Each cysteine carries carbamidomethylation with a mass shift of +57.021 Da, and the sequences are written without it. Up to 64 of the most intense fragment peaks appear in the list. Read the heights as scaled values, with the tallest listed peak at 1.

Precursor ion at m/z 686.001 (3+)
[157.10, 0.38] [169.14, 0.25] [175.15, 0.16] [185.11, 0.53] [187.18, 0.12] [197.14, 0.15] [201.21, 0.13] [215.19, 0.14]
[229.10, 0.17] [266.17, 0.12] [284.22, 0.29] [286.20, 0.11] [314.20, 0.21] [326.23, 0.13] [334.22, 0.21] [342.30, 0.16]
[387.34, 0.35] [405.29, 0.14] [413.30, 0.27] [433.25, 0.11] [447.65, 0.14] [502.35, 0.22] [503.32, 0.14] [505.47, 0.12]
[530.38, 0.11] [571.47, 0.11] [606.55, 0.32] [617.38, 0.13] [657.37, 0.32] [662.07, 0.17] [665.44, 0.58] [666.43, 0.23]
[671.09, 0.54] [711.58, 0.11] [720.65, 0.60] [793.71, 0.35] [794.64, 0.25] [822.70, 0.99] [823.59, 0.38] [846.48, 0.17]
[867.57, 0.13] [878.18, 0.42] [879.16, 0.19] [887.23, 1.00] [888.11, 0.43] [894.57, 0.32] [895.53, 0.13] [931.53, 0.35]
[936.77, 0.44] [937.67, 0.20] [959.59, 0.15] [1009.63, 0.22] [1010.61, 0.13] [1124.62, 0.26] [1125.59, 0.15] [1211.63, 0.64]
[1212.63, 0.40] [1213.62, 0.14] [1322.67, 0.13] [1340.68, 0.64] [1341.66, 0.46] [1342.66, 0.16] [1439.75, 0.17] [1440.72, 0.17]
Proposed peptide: SPVEGFVESDDTKYDVIR - 99%
Calculated mass: 2054.9797 Da | Share of listed intensity explained: 69% | Residues whose order the peaks leave open: G5-F6, T12-K13, V16-I17
Labelled peaks: {"y1": 175.15, "y3": 387.34, "y4": 502.35, "y5": 665.44, "y7": 894.57, "y8": 1009.63, "y8++": 505.47, "y9": 1124.62, "y10": 1211.63, "y10++": 606.55, "y11": 1340.68, "y11++": 671.09, "y12": 1439.75, "y12++": 720.65, "y14++": 822.70, "y15++": 887.23, "y16++": 936.77, "y17+++": 657.37, "b2": 185.11, "b3": 284.22, "b4": 413.30, "b6": 617.38, "y11-H2O": 1322.67, "y11-H2O++": 662.07, "y12-H2O++": 711.58, "b3-H2O": 266.17, "a2 or y1-H2O": 157.10, "y11+++ or y7++": 447.65, "y6 or y13++": 793.71, "y5 M+1": 666.43, "y7 M+1": 895.53, "y8 M+1": 1010.61, "y9 M+1": 1125.59, "y10 M+1": 1212.63, "y11 M+1": 1341.66, "y12 M+1": 1440.72}

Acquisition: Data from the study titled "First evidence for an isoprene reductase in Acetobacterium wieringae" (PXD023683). Conditions of this sample: organism: enrichment culture (Acetobacterium wieringae and Comamonas sp.); material: cells; medium: H2/bicarbonate minimal medium; treatment: isoprene; time: 10 days. The protein sample was treated with trypsin for digestion. Setup: Orbitrap Fusion Lumos, HCD. Fragment masses are of low resolution, good to about 0.5 m/z.